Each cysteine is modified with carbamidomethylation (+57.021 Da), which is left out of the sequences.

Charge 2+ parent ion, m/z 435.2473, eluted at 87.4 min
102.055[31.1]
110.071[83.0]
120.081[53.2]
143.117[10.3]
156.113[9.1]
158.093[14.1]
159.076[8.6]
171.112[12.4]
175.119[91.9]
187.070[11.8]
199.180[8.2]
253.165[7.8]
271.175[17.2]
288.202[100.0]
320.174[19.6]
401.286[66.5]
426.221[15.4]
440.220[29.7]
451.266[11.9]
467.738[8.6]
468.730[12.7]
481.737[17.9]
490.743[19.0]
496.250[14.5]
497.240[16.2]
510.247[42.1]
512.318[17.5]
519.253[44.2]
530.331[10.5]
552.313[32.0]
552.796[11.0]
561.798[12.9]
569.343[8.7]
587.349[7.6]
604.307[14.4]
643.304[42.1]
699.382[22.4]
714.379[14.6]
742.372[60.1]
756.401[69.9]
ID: LGFTYLR (confidence 0.99)
Mods: none; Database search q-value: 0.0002; Measured neutral mass: 868.480 Da; Order taken from the database: none
Fragment matches:
102.055[31.1] ?
110.071[83.0] ?
120.081[53.2] immonium F
143.117[10.3] a2
156.113[9.1] ?
158.093[14.1] y1-NH3
159.076[8.6] ?
171.112[12.4] b2
175.119[91.9] y1
187.070[11.8] ?
199.180[8.2] ?
253.165[7.8] ?
271.175[17.2] y2-NH3
288.202[100.0] y2
320.174[19.6] ?
401.286[66.5] ?
426.221[15.4] ?
440.220[29.7] ?
451.266[11.9] y3
467.738[8.6] ?
468.730[12.7] ?
481.737[17.9] ?
490.743[19.0] ?
496.250[14.5] ?
497.240[16.2] ?
510.247[42.1] ?
512.318[17.5] ?
519.253[44.2] ?
530.331[10.5] ?
552.313[32.0] y4
552.796[11.0] ?
561.798[12.9] ?
569.343[8.7] ?
587.349[7.6] ?
604.307[14.4] ?
643.304[42.1] ?
699.382[22.4] y5
714.379[14.6] ?
742.372[60.1] ?
756.401[69.9] y6
Likely also present: LRDEEVHTGLGELLR (4+, m/z 434.99): 401.286 = y3; 530.331 = y4; 587.349 = y5; 643.304 = b5; 742.372 = b6

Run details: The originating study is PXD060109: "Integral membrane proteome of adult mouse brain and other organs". The origin of the sample is Mus musculus. Sample conditions: genotype: wild type; material: bladder; extract: integral membrane fraction (carbonate-extracted); time: adult. The peptides come from proteins digested with trypsin.